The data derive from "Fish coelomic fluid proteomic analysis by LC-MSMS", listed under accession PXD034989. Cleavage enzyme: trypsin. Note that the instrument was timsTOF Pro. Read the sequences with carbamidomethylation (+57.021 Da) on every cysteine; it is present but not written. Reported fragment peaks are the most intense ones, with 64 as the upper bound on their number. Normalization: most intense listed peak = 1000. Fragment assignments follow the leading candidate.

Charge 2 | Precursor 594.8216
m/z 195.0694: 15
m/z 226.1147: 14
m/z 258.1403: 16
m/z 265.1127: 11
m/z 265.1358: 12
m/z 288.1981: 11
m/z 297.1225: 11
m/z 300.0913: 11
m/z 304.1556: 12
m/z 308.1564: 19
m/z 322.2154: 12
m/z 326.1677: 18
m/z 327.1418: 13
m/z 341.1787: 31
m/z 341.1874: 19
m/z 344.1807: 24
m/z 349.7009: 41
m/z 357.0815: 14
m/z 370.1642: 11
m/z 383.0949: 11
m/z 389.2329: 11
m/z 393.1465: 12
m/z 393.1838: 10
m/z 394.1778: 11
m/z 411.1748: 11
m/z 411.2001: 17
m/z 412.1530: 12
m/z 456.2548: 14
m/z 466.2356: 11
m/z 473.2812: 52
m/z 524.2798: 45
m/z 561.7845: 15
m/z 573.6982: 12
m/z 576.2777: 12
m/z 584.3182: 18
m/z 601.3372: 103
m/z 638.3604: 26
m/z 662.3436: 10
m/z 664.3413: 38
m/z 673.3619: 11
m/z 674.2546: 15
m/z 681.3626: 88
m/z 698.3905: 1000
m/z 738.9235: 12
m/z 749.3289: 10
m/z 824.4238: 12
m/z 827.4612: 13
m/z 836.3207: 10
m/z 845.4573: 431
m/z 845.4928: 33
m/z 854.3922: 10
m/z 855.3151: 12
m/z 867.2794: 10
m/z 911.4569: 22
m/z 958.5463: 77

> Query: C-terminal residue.
Arginine, i.e. R.

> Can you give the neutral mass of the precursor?
1187.629 Da; that is (m/z − 1.00728) times 2.

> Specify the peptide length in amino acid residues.
The peptide is 10 residues long.

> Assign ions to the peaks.
288.1981 y2, 473.2812 y4, 601.3372 y5, 698.3905 y6, 349.7009 y6++, 845.4573 y7, 958.5463 y8, 344.1807 b3, 456.2548 y4-NH3, 584.3182 y5-NH3, 681.3626 y6-NH3, 341.1874 y6-NH3++, 326.1677 b3-H2O, 411.2001 int PQQG, 524.2798 int PQQGI

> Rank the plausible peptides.
ETIFPQQGIR (prob. 99%)

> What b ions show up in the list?
b3.

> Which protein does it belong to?
Complement C3-like (LOC113049555, A0A6P6K7H2, Carassius auratus), residues 180 to 189 (shared; other genes: 9).

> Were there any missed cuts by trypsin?
Zero missed sites.

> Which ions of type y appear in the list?
y2, y4, y5, y6, y7 and y8.